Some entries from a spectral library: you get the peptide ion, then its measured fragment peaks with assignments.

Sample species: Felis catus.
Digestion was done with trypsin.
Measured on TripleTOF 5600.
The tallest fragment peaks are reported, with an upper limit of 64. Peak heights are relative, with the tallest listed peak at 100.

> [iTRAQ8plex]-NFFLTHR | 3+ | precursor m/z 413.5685
103.0561 ... 9%
110.0727 ... 26% [imm. H]
112.0872 ... 2% [imm. R-NH3]
138.0680 ... 2%
141.0953 ... 3%
143.0988 ... 4%
143.1094 ... 4%
145.1037 ... 5%
147.1110 ... 3%
149.1163 ... 3%
155.0953 ... 4%
156.0790 ... 3%
157.1088 ... 2% [y1-H2O]
158.0933 ... 9% [y1-NH3]
167.0944 ... 5%
175.1201 ... 39% [y1]
180.0896 ... 3%
188.1524 ... 3%
193.1094 ... 2%
195.0902 ... 7%
201.1839 ... 8%
203.1840 ... 3%
205.1906 ... 2%
211.1222 ... 2%
219.1949 ... 3%
221.1046 ... 3% [TH-H2O internal]
221.1967 ... 2%
222.0901 ... 3%
233.1671 ... 3% [FL-CO internal]
234.1337 ... 4%
239.1154 ... 15% [TH internal]
252.1477 ... 10%
261.1597 ... 3% [FL internal]
267.1516 ... 3%
277.1415 ... 4%
278.1281 ... 5%
295.1518 ... 13% [y2-NH3]
295.1673 ... 3%
304.2285 ... 2%
305.2101 ... 5%
305.2116 ... 29% [cleaved tag]
312.1798 ... 12% [y2]
322.2364 ... 3%
334.1895 ... 2%
353.2015 ... 3%
369.2020 ... 3%
374.2337 ... 4%
391.2560 ... 9% [a1]
391.2698 ... 5%
396.2024 ... 8% [y3-NH3]
418.2563 ... 7%
419.2563 ... 100% [b1]
420.2355 ... 3%
508.3015 ... 8% [y4-H2O]
521.2970 ... 2%
526.3116 ... 47% [y4]
538.3293 ... 23% [a2]
538.3553 ... 4%
566.3246 ... 31% [b2]
668.3640 ... 5%
673.3781 ... 19% [y5]
685.3994 ... 3% [a3]
713.3936 ... 3% [b3]
820.4455 ... 2% [y6]
P(correct): 98%

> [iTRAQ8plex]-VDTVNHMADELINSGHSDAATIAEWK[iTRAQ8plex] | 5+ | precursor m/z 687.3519
102.0567 ... 9%
110.0733 ... 88% [imm. H]
129.1037 ... 10%
130.0668 ... 18%
132.0835 ... 16%
136.0778 ... 19%
139.0882 ... 11%
143.0999 ... 11%
143.1118 ... 14%
145.1063 ... 21%
147.1122 ... 8%
149.1184 ... 9%
159.0937 ... 86% [imm. W]
170.0623 ... 12%
173.0945 ... 14%
175.1185 ... 9%
195.0865 ... 9% [GH internal]
197.1309 ... 9%
201.0890 ... 14% [AE internal]
201.1853 ... 43%
203.1880 ... 26%
205.1918 ... 23%
215.1416 ... 9%
219.1954 ... 34%
221.1927 ... 17%
223.2048 ... 14%
226.1202 ... 15%
297.1586 ... 11%
305.2108 ... 21% [cleaved tag]
386.2198 ... 9%
404.2827 ... 32% [b1]
418.2884 ... 9%
420.2346 ... 10%
436.2463 ... 12%
451.3170 ... 100% [y1]
493.2746 ... 9%
519.2988 ... 27%
519.3153 ... 20% [b2]
602.3453 ... 9% [b3-H2O]
620.3438 ... 17%
620.3638 ... 11% [b3]
620.3743 ... 15% [y2-NH3]
628.3515 ... 10%
637.3766 ... 21%
637.3945 ... 35% [y2]
637.4108 ... 18%
656.3359 ... 18%
701.4144 ... 11% [b4-H2O]
708.8275 ... 9% [b10++]
719.4222 ... 17% [b4]
719.4490 ... 9%
765.3691 ... 11% [b11++]
765.3979 ... 9%
833.4178 ... 10%
833.4540 ... 74% [b5]
833.4816 ... 44%
856.4351 ... 9%
942.5406 ... 12%
970.5369 ... 34% [b6]
1101.5789 ... 17% [b7]
1287.6333 ... 26% [b9]
1416.6903 ... 31% [b10]
2240.0208 ... 11% [b18]
2465.1870 ... 10% [b21-H2O]
P(correct): 99%

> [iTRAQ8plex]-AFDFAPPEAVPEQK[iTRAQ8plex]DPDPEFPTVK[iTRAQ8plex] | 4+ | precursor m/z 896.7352
139.0876 ... 4%
143.1065 ... 7%
145.1105 ... 4%
147.1108 ... 4%
175.1201 ... 4%
195.1138 ... 6%
199.1088 ... 7%
201.1850 ... 11%
203.1858 ... 5%
205.1913 ... 5%
213.0889 ... 4%
219.1948 ... 7%
221.1952 ... 4%
223.1095 ... 29%
223.2034 ... 5%
227.1043 ... 14%
251.1039 ... 21%
296.1625 ... 5%
298.1414 ... 8% [PEA internal]
304.1642 ... 33%
305.2139 ... 6% [cleaved tag]
324.1573 ... 24% [PPE internal]
367.1991 ... 6%
374.1711 ... 5% [PEF internal]
376.2495 ... 19% [b1]
380.1486 ... 16%
395.1945 ... 23% [APPE internal]
398.1675 ... 6%
451.3170 ... 21% [y1]
466.2682 ... 7%
476.2146 ... 6%
494.2685 ... 8%
497.2343 ... 4%
523.3207 ... 7% [b2]
550.3875 ... 9% [y2]
638.3449 ... 49% [b3]
651.4279 ... 5% [y3]
690.3441 ... 7%
748.4625 ... 8%
748.4811 ... 4%
748.4916 ... 22% [y4]
757.4177 ... 7% [a4]
785.4120 ... 39% [b4]
786.4442 ... 4%
803.4241 ... 6%
828.4429 ... 6%
828.4676 ... 6%
856.4500 ... 100% [b5]
858.4745 ... 4%
902.4526 ... 8%
902.4797 ... 17%
902.5125 ... 14%
1087.5720 ... 6%
1114.5669 ... 20%
1118.1198 ... 3% [y14++]
1121.6324 ... 10%
1121.6660 ... 12% [y7]
1179.6023 ... 4% [b8]
1250.6046 ... 4%
1250.6505 ... 4% [b9]
1299.6259 ... 13%
1299.6676 ... 25%
1299.7117 ... 4%
1333.7343 ... 5% [y9]
P(correct): 99%

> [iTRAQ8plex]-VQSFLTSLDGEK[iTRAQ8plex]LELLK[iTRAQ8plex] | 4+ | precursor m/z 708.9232
129.1052 ... 16%
136.0793 ... 21%
139.0904 ... 11%
141.0943 ... 20%
143.1025 ... 21%
145.1055 ... 28%
147.1097 ... 13%
149.1189 ... 13%
173.1291 ... 13%
197.1280 ... 11%
198.0874 ... 14%
201.1260 ... 14%
201.1871 ... 53%
203.1846 ... 38%
205.1924 ... 42%
207.1186 ... 14%
219.1932 ... 45%
221.1938 ... 24%
223.2020 ... 19%
305.1981 ... 11%
305.2124 ... 39% [cleaved tag]
388.2928 ... 11%
404.2787 ... 82% [b1]
418.2870 ... 13%
450.3091 ... 11%
451.3167 ... 100% [y1]
532.3373 ... 61% [b2]
538.3421 ... 13%
564.3853 ... 24%
564.4025 ... 30% [y2]
573.3525 ... 11%
601.3550 ... 80%
601.3581 ... 15% [b3-H2O]
601.3885 ... 14%
619.3661 ... 88%
619.3716 ... 11% [b3]
620.3561 ... 13%
620.3857 ... 14%
677.4849 ... 18% [y3]
685.4156 ... 11%
720.4271 ... 13%
734.3871 ... 14%
734.4139 ... 13%
738.4537 ... 26%
748.4053 ... 22%
748.4329 ... 12% [b4-H2O]
748.4355 ... 21%
766.4018 ... 14%
766.4311 ... 86% [b4]
767.4165 ... 15%
788.5184 ... 13% [y4-H2O]
806.5370 ... 11% [y4]
807.5225 ... 13%
861.4794 ... 11%
879.5258 ... 41% [b5]
962.5599 ... 16% [b6-H2O]
980.5853 ... 12% [b6]
1032.5233 ... 11%
1049.5953 ... 24% [b7-H2O]
1348.7745 ... 14%
1537.9834 ... 18% [y8]
1627.7742 ... 18%
1652.9539 ... 14%
1653.0449 ... 16%
P(correct): 99%